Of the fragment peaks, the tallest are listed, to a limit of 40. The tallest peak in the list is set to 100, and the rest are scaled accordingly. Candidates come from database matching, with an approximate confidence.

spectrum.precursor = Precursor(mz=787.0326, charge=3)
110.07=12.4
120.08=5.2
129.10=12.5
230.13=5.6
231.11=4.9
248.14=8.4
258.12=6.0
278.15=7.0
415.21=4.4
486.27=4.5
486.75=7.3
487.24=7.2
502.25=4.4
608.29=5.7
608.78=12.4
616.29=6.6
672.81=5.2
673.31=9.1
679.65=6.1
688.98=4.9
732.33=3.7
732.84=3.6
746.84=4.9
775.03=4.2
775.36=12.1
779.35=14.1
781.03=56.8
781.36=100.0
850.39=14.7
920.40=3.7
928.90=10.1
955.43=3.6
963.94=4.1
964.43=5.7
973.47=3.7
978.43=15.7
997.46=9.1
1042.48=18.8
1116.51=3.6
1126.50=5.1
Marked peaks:
mz,ion
110.07,H immonium
120.08,F immonium
129.10,y(1)-H2O+
248.14,a(2)+
258.12,b(2)-H2O+
278.15,y(2)+
415.21,y(3)+
486.27,b(4)-NH3+
486.75,b(8)-H2O++
487.24,b(8)-NH3++
502.25,y(4)+
608.29,b(10)-H2O++
608.78,b(10)-NH3++
616.29,y(5)+
672.81,b(11)-H2O++
673.31,b(11)-NH3++
746.84,b(12)-NH3++
779.35,y(6)+
781.03,parent-H2O+++
781.36,parent-NH3+++
850.39,y(7)+
928.90,y(15)++
963.94,b(16)-H2O++
964.43,b(16)-NH3++
973.47,b(8)-NH3+
978.43,y(16)++
997.46,y(8)+
1042.48,y(17)++
1126.50,y(9)+
Leading candidate: QFKVSREDQDEFAYNSHMK [very strong, 99%]
Elemental formula: C102H151N29O34S | Error: +2.6 ppm | Explained intensity: 87% | Bond coverage: 11 of 18 | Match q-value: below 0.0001 | Source protein: Acetyl-CoA acetyltransferase (Celly_2544, F0RIL7)

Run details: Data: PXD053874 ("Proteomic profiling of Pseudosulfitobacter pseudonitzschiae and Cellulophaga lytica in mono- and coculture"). Species in the dataset: Cellulophaga lytica and Pseudosulfitobacter pseudonitzschiae. Recorded for this sample: material: cells from agar colonies; medium: RMAR agar (1.2% agar). The enzyme used for digestion was trypsin. Peptides were fragmented with HCD and the spectra were recorded on Orbitrap Exploris 480.